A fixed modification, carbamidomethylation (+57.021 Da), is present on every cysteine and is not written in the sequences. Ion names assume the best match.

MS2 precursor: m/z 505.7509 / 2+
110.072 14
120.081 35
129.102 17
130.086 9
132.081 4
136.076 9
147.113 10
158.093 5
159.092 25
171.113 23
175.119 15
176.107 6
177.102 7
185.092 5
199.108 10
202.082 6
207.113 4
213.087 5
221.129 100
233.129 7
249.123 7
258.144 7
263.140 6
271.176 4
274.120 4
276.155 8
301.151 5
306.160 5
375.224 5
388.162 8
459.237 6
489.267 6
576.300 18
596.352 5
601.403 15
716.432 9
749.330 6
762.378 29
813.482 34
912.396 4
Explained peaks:
  147.113 y1+ +K
  276.155 y2+ +E
  375.224 y3+ +V
  489.267 y4+ +N
  576.300 y5+ +S
  762.378 y6+ +W
  249.123 b2+ +TF
  129.102 y1-H2O+
  130.086 y1-NH3+
  258.144 y2-H2O+
  221.129 a2+
  202.082 int(SN)
  274.120 int(WS)
  301.151 int(SNV)
  388.162 int(WSN)
  120.081 immonium F
  159.092 immonium W
Match: TFWSNVEK (high, 99%)
PTMs: none
Formula: C47H67N11O14
Theoretical neutral mass: 1009.4869 Da
Error: +0.3 ppm
Share of listed intensity explained: 59%
Bond coverage: 6 of 7
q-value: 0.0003

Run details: Species in the dataset: Spodoptera frugiperda and Trichoplusia ni. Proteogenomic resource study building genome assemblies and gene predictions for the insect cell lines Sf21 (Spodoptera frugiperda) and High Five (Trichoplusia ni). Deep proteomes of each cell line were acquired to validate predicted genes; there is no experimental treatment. Proteins were digested with trypsin. Fragments with a clear isotope pattern were recalculated as singly charged ions.